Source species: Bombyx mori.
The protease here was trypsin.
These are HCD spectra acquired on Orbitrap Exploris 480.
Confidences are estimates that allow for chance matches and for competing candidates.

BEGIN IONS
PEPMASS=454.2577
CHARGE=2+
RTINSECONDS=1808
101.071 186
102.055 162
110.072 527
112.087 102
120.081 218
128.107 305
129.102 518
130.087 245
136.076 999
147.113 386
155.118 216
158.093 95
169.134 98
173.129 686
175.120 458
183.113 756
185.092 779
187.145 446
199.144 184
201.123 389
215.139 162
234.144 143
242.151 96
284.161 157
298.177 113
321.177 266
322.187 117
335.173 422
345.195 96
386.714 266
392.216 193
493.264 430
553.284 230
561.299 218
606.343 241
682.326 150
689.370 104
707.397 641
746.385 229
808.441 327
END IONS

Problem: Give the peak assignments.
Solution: 147.113: y1, 234.144: y2, 321.177: y3, 392.216: y4, 493.264: y5, 606.343: y6, 707.397: y7, 808.441: y8, 201.123: b2, 129.102: y1-H2O, 130.087: y1-NH3, 345.195: y7-H2O²⁺, 183.113: b2-H2O, 284.161: b3-H2O, 173.129: a2, 187.145: int. TL-CO, 215.139: int. TL

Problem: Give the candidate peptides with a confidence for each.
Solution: VTTLTASSK (prob. 0.99)

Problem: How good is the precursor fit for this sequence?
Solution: The calculated m/z is 454.2584, so the error is -1.5 ppm.

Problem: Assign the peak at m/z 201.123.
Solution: The peak at m/z 201.123 belongs to b2, i.e. the first 2 residues (VT), charge 1+.

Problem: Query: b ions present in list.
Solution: b2.

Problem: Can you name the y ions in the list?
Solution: y1, y2, y3, y4, y5, y6, y7 and y8.